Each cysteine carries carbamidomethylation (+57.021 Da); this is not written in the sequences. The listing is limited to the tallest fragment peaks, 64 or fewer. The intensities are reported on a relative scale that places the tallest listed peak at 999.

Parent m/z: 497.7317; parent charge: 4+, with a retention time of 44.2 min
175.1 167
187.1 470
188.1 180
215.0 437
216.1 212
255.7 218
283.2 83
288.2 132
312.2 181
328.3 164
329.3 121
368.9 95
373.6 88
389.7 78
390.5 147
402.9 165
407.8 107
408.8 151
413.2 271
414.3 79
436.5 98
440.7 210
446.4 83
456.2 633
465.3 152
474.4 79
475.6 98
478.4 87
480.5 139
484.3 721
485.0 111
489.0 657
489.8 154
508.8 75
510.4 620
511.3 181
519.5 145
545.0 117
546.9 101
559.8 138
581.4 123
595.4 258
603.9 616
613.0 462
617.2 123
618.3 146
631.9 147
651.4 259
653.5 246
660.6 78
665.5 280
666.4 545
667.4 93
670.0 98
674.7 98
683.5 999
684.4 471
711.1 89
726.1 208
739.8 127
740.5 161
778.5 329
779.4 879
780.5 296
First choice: HVLDWLNYDGNLPTHR plus a calcium ion in place of two protons (+37.947 Da), site not determined, 90%
Protein match: Uncharacterized protein (Tb10.6k15.3290, Q38AM5)
Species: Trypanosoma brucei
Peak assignments:
- 175.1: y1
- 312.2: y2
- 413.2: y3
- 510.4: y4
- 474.4: y8^2
- 613.0: y10^2
- 508.8: y12^3
- 465.3: b4
- 651.4: b5
- 683.5: b11^2
- 739.8: b12^2
- 779.4: b13-H2O^2
- 414.3: y3 M+1
- 511.3: y4 M+1

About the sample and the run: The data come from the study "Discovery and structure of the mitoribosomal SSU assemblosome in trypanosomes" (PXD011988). Sample from Trypanosoma brucei brucei TREU927. Sample details: strain: TREU927; material: affinity-purified mitoribosomal small subunit assembly intermediate. Digestion protease: trypsin. The instrument in this experiment was LTQ Orbitrap Elite. The fragment scans are low resolution (about ±0.5 m/z).